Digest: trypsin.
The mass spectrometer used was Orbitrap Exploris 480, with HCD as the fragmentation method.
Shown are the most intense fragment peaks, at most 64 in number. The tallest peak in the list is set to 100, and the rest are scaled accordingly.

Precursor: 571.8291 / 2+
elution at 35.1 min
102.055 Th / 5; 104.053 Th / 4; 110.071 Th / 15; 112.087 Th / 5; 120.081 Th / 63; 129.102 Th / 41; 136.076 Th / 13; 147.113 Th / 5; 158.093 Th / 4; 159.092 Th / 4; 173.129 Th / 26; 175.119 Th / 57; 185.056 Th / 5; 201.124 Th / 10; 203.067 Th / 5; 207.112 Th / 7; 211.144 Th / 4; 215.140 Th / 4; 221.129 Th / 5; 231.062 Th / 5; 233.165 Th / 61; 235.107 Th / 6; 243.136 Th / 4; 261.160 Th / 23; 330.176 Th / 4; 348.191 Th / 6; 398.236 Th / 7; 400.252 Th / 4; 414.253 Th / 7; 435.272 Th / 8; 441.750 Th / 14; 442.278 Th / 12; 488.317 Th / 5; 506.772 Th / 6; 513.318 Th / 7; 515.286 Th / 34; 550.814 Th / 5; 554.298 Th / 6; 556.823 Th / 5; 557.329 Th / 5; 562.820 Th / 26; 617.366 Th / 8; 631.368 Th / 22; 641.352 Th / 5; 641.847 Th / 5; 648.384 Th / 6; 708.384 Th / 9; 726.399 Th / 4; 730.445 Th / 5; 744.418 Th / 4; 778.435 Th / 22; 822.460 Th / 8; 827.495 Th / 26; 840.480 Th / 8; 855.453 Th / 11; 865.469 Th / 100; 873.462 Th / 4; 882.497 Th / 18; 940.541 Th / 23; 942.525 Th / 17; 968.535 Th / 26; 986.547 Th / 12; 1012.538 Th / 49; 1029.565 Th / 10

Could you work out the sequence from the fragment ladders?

The 2+ precursor ion, m/z 571.8291, has neutral mass 1141.644 Da.

y ladder as read from the C-terminus, with water plus a proton (19.018) as the base:
y1 175.119: +156.101 = R
y3 435.272: +260.153 = a gap, perhaps F + L/I
y? 882.497: +447.225 = residues left unassigned
y? 1029.565: +147.068 = F
Subtract the last y ion from the whole peptide (MH+): 113.09 = L/I

Here is the b series, read from the N-terminus and starting from a proton (1.007):
b2 261.160: +260.153 = a gap, perhaps F + L/I
b3 348.191: +87.031 = S
b? 708.384: +360.193 = residues left unassigned
b? 855.453: +147.069 = F
b? 968.535: +113.082 = L/I
Remaining mass between the last b ion and MH+ - H2O: 156.11 = R

Reading, N- to C-terminus: LFS<360.193>FLR (unresolved stretches are given as masses). Any L could be I.

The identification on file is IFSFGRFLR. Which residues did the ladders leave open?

360.193 Da is FGR, whose residues add up to 360.191.
Calculated mass 1141.640 Da; observed 1141.644 Da.

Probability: 0.99
Identified fragments:
y7-NH3	865.47
immonium F	120.08
a2	233.17
y1	175.12
y8-NH3	1012.54
y8(2+)	515.29
p-H2O(2+)	562.82
b8	968.54
b2	261.16
a8	940.54
y6-NH3	778.44
y5-NH3	631.37
y7	882.50
y7(2+)	441.75
b7	855.45
y8	1029.57
b6	708.38
y3	435.27
y6(2+)	398.24
int(FS-CO)	207.11
int(FS)	235.11
b3	348.19
y8-NH3(2+)	506.77
immonium R-NH3	112.09
y1-NH3	158.09